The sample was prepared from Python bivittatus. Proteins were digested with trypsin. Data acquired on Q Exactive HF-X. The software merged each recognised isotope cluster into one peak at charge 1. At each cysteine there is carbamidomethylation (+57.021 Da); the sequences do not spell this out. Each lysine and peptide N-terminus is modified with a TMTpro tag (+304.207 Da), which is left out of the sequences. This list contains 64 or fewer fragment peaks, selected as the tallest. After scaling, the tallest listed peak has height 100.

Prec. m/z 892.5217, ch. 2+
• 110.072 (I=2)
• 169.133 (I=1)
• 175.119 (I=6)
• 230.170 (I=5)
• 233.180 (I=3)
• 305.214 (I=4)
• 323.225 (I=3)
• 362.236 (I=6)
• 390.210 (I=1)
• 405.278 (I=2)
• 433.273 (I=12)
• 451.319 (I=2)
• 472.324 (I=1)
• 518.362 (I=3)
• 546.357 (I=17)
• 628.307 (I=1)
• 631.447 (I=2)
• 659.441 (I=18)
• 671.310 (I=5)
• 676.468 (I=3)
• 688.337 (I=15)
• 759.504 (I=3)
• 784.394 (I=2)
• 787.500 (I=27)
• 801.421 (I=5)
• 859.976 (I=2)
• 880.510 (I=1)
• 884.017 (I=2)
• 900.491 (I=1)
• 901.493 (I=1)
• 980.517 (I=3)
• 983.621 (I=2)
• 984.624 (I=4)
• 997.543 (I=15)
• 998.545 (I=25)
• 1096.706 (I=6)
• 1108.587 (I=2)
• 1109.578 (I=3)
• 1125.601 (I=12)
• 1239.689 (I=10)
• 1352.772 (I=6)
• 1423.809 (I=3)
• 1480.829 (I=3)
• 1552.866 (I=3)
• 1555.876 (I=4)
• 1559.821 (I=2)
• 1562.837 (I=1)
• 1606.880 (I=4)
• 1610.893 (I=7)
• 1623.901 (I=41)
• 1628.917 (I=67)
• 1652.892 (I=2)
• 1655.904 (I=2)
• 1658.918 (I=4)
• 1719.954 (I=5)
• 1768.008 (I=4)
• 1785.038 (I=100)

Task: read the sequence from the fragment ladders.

With m/z 892.5217 and charge 2+, the precursor has a neutral mass of 1783.029 Da.

y ions, from the C-terminus, starting at water plus a proton (19.018):
y1 175.119: +156.101 = R
y3 390.210: +215.091 = a gap that could be N + T, or Q + S
y(n) 688.337: +298.127 = a gap, left open
y(n) 801.421: +113.084 = L/I
y(n) 900.491: +99.070 = V
y(n) 997.543: +97.052 = P
y(n) 1125.601: +128.058 = Q
From the last y ion to the intact peptide (MH+): 658.44 = a gap, left open

The b-ion series, read from the N-terminus, with a start of 1.007 (one proton):
b1 362.236: +361.229 = G with the terminal +304.21
b2 433.273: +71.037 = A
b3 546.357: +113.084 = L/I
b4 659.441: +113.084 = L/I
b5 787.500: +128.059 = Q
b7 983.621: +196.121 = a gap that could be P + V
b8 1096.706: +113.085 = L/I

So far the sequence reads GALLQPVL(298.127 Da)(215.091 Da)R, with masses in place of the unread parts. I and L are not distinguished.

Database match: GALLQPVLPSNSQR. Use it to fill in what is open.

298.127 = PSN (calculated 298.128)
215.091 = SQ (calculated 215.091)
The peptide's calculated mass is 1783.028 Da.

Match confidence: 99%
Labelled peaks: {"y1": 175.119, "y3": 390.210, "y6": 688.337, "y7": 801.421, "y8": 900.491, "y9": 997.543, "y10": 1125.601, "b1": 362.236, "b2": 433.273, "b3": 546.357, "b4": 659.441, "b5": 787.500, "b7": 983.621, "b8": 1096.706, "y6-NH3": 671.310, "y7-NH3": 784.394, "y9-NH3": 980.517, "a2": 405.278, "a3": 518.362, "a4": 631.447, "a5": 759.504, "tag ion": 305.214, "y8 iso1": 901.493}